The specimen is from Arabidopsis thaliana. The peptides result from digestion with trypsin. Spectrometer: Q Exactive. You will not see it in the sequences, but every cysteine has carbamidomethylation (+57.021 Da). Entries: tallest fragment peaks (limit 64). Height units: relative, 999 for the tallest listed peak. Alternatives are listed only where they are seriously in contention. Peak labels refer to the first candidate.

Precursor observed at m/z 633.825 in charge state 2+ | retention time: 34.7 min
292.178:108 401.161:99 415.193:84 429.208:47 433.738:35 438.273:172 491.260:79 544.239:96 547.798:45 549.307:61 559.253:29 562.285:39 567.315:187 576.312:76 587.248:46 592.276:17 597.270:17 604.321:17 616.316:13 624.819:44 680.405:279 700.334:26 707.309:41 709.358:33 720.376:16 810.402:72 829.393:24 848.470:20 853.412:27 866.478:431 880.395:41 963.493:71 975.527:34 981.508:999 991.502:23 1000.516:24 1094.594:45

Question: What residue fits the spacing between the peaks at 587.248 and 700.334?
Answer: The two peaks differ by 113.086; this matches leucine or isoleucine (L/I), residue mass 113.084.

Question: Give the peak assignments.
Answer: {"y_3": 438.273, "y_4": 567.315, "y_5": 680.405, "y_6": 866.478, "y_6^2": 433.738, "y_7": 981.508, "y_7^2": 491.260, "y_8": 1094.594, "y_8^2": 547.798, "y_9^2": 576.312, "b_5": 587.248, "b_6": 700.334, "y_4-H2O": 549.307, "y_6-H2O": 848.470, "y_7-H2O": 963.493, "a_5": 559.253, "precursor-H2O^2": 624.819, "internal DWLE": 544.239, "internal WLEY": 592.276}

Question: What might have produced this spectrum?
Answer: DGIDWLEYKK 99%

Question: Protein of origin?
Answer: Ferredoxin--NADP reductase, leaf isozyme 1, chloroplastic (LFNR1, Q9FKW6), residues 338 to 347 (shared; other genes: 4).

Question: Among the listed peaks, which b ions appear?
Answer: b5 and b6.